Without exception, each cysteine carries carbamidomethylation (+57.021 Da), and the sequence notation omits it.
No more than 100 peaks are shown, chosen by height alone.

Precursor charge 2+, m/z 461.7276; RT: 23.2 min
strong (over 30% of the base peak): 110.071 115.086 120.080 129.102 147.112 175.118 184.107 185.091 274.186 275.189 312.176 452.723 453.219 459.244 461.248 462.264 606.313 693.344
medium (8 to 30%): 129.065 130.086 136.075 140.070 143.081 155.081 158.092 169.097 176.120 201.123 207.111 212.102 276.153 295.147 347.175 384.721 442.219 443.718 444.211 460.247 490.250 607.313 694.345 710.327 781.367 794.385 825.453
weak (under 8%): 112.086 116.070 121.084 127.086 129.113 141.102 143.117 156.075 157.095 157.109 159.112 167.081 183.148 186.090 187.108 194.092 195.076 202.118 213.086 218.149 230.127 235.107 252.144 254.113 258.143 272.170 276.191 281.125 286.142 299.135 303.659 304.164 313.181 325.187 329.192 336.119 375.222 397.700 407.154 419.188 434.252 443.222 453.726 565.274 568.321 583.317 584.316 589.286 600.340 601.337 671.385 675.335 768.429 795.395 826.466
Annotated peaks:
y_1 +R	175.118
y_2 +H	312.176
y_3 +F	459.244
y_4 +F	606.313
y_4^2	303.659
y_5 +S	693.344
y_5^2	347.175
y_6 +T	794.385
y_6^2	397.700
y_1-18	157.109
y_1-17	158.092
y_2-17	295.147
y_3-17	442.219
y_4-17	589.286
y_5-18	675.335
b_2-18	212.102
b_2-17	213.086
b_3-18	299.135
a_2	202.118
precursor-18^2	452.723
int(SF-28)	207.111
int(SF)	235.107
immonium H	110.071
immonium R-17	112.086
immonium F	120.080
immonium R	129.113
immonium F M+1	121.084
y_1 M+1	176.120
y_4^2 M+1	304.164
y_2 M+1	313.181
y_3-17 M+1	443.222
y_3 M+1	460.247
y_4 M+1	607.313
y_5 M+1	694.345
y_6 M+1	795.395
Sequence: QTSFFHR
Probability: 99%
Lower-ranked matches: none
Modifications: none
Explained intensity: 45%
Backbone bonds with an ion: 6 of 6
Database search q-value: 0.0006
Neutral mass: 921.441 Da
Stretches of unproven order: none

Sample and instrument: Protease used: trypsin. Recorded with HCD fragmentation (instrument: Orbitrap Exploris 480).